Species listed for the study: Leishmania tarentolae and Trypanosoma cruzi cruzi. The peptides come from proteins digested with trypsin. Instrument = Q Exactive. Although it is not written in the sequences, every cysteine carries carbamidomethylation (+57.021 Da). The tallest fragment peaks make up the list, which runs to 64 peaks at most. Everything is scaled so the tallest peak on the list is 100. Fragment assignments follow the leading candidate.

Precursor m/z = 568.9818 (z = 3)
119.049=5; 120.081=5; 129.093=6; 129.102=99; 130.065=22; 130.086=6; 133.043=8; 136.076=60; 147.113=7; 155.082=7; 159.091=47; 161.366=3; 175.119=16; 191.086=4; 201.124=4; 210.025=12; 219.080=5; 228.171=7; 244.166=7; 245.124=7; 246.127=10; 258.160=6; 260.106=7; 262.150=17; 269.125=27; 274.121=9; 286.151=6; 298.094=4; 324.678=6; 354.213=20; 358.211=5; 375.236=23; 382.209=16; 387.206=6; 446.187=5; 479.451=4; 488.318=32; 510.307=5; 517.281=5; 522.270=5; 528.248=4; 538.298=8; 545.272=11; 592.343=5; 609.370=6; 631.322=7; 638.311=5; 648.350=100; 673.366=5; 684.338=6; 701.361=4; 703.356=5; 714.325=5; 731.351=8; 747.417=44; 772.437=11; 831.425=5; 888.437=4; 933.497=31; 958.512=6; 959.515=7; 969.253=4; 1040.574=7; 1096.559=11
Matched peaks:
133.043: immonium C(cam)
136.076: immonium Y
155.082: int. PG
159.091: immonium W
175.119: y1
201.124: int. LS
228.171: b2
245.124: y2-NH3
246.127: int. CL-CO
260.106: int. VC
262.150: y2
269.125: int. PGN
274.121: int. CL
324.678: y5++
358.211: y3-NH3
375.236: y3
382.209: int. PGNI
387.206: int. CLL
446.187: int. WVC
488.318: y4
545.272: int. PGNIY
592.343: b6-NH3
609.370: b6
631.322: y5-NH3
648.350: y5
731.351: int. PGNIYW
747.417: y6
772.437: b7
933.497: y7
958.512: b8
959.515: b8 isotope
1096.559: y8
Likeliest peptide: VKPGNIYWVCLLSR [99%]
Chemical formula: C79H125N21O19S; Share of listed intensity explained: 65%; Protein match: Putative ribosomal protein L14 (C3747_29g205, A0A2V2WSA9); Protein positions: 118-131; Measured neutral mass: 1703.924 Da; Stretches of unproven order: V1-K2, P3-I6